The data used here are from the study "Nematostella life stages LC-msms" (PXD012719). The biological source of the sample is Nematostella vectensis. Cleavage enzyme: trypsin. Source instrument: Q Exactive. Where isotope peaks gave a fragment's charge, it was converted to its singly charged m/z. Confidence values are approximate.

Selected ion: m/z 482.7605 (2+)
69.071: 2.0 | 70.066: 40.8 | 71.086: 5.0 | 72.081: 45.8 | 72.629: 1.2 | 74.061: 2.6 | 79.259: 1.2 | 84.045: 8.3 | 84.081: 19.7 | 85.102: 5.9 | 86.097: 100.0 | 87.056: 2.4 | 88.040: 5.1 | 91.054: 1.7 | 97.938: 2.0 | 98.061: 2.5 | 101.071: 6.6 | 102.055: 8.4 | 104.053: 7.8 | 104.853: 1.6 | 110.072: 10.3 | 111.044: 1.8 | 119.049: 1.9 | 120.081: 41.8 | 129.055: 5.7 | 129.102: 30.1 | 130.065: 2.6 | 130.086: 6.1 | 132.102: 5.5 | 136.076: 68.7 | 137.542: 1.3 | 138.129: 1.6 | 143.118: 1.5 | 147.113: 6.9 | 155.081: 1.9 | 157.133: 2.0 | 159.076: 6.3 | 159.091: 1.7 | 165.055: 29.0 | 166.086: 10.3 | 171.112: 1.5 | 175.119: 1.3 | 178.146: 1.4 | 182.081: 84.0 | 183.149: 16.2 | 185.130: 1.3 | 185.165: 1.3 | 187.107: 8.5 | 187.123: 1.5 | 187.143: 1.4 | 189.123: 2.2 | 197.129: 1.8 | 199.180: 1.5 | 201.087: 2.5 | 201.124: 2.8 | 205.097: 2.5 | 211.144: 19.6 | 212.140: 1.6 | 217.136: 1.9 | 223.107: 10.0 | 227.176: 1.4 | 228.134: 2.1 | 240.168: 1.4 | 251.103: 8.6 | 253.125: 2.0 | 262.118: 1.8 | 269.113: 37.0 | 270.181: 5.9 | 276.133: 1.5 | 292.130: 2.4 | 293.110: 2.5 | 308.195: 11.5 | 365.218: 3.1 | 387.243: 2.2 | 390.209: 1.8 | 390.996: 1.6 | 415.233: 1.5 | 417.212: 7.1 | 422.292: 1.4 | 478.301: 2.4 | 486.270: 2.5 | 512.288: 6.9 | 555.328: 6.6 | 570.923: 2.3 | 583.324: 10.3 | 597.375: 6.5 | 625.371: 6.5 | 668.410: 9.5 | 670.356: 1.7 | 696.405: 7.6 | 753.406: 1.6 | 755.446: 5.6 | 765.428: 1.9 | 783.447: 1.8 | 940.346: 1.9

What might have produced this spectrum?
LPPLGFASY, probability 98%

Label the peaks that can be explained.
Imm-L/I at 86.10, y1 at 182.08, Imm-Y at 136.08, Imm-F at 120.08, Imm-P at 70.07, y2 at 269.11, b2 at 211.14, a2 at 183.15, b3 at 308.20, int. PPLGFA at 583.32, a7 at 668.41, y2-18 at 251.10, b7 at 696.41, int. PPLGF at 512.29, a6 at 597.38, b6 at 625.37, int. AS at 159.08, a8 at 755.45, int. PPLG at 365.22, int. GF at 205.10, int. PLGFA at 486.27, b5 at 478.30, b8-18 at 765.43, b8 at 783.45, int. GFA at 276.13, int. LG-28 at 143.12, int. PLGF at 415.23, int. LG at 171.11